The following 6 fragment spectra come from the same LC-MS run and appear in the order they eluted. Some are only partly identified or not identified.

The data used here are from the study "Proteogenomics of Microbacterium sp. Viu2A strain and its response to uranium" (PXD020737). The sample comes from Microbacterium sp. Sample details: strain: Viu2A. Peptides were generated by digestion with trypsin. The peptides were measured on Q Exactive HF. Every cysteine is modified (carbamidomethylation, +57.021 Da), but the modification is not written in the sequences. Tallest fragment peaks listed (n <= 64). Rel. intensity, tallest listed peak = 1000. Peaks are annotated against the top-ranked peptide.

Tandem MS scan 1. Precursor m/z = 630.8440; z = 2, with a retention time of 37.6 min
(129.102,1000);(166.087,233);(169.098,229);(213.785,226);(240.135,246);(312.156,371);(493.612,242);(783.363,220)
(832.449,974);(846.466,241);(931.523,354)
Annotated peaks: 832.449 is y(7) | 931.523 is y(8) | 312.156 is b(3)-H2O
Leading candidate: DTIVTKEDALR
Probability: 60%
Neutral mass: 1259.673 Da

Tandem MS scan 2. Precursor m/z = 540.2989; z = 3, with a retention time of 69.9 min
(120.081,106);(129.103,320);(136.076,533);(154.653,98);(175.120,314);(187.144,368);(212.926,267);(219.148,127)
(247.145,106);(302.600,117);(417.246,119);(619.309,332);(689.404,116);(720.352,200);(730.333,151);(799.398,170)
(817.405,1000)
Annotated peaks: 175.120 is y(1) | 417.246 is y(3) | 619.309 is y(5) | 720.352 is y(6) | 817.405 is y(7) | 689.404 is b(6) | 799.398 is y(7)-H2O | 219.148 is internal VF-CO | 247.145 is internal VF | 120.081 is imm. F
Leading candidate: TKVFVNLPTSDLER
Probability: 90%
Modified residues: none | Share of listed intensity explained: 58% | Cleavages seen: 6 of 13 | Neutral mass: 1617.875 Da | Order not fixed by the main ion series: T1-N6, S10-D11, L12-E13

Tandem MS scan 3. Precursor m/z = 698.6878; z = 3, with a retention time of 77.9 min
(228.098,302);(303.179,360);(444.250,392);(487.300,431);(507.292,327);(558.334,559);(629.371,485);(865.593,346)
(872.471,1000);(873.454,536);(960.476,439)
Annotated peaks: 303.179 is y(3) | 487.300 is y(5) | 558.334 is y(6) | 629.371 is y(7) | 872.471 is y(10) | 444.250 is b(5) | 228.098 is b(3)-H2O
Leading candidate: TGSVVVGYTATDAGADAAALGAR
Probability: 90%
Modified residues: none | Share of listed intensity explained: 68% | Cleavages seen: 6 of 22 | Protein match: Universal stress protein (NMQ05_14305, A0ACD4B3Q7) | Neutral mass: 2093.042 Da | Order not fixed by the main ion series: T1-V5, V6-A13, G14-D16, A19-L20, G21-R23

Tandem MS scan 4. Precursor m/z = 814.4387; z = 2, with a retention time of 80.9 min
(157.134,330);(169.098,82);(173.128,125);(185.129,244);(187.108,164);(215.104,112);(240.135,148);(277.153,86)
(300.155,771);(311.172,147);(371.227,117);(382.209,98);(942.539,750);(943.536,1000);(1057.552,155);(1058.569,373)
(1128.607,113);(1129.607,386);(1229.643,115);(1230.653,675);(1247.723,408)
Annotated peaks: 942.539 is y(9) | 1057.552 is y(10) | 1128.607 is y(11) | 1229.643 is y(12) | 185.129 is b(2) | 300.155 is b(3) | 157.134 is a(2)
Leading candidate: AIDVTADPVATLQSAR
Probability: 90%
Modified residues: none | Share of listed intensity explained: 39% | Cleavages seen: 6 of 15 | Protein match: PF03932 family protein CutC (cutC, A0AAJ5VAC6) | Neutral mass: 1626.863 Da | Order not fixed by the main ion series: A1-I2, P8-R16

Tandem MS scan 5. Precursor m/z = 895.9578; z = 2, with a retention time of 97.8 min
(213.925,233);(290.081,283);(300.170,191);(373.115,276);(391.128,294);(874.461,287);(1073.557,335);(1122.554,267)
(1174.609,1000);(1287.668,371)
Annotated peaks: 874.461 is y(8) | 1073.557 is y(10) | 1174.609 is y(11) | 290.081 is b(2) | 391.128 is b(3) | 373.115 is b(3)-H2O
Leading candidate: CETLLTAQEASEILGR
Probability: 90%
Modified residues: only the fixed ones | Share of listed intensity explained: 70% | Cleavages seen: 5 of 15 | Neutral mass: 1789.901 Da | Order not fixed by the main ion series: C1-E2, A7-Q8, E9-R16

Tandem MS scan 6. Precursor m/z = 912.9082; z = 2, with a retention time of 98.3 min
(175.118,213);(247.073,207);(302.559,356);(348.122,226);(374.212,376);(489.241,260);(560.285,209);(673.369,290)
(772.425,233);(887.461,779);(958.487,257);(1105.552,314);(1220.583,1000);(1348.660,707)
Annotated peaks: 175.118 is y(1) | 374.212 is y(3) | 489.241 is y(4) | 560.285 is y(5) | 673.369 is y(6) | 772.425 is y(7) | 887.461 is y(8) | 958.487 is y(9) | 1105.552 is y(10) | 1220.583 is y(11) | 1348.660 is y(13) | 247.073 is b(2) | 348.122 is b(3)
Leading candidate: MDTEGADFADVLADAQR
Probability: 99%
Modified residues: none | Share of listed intensity explained: 93% | Cleavages seen: 13 of 16 | Neutral mass: 1823.802 Da | Order not fixed by the main ion series: M1-D2, G5-A6, A15-Q16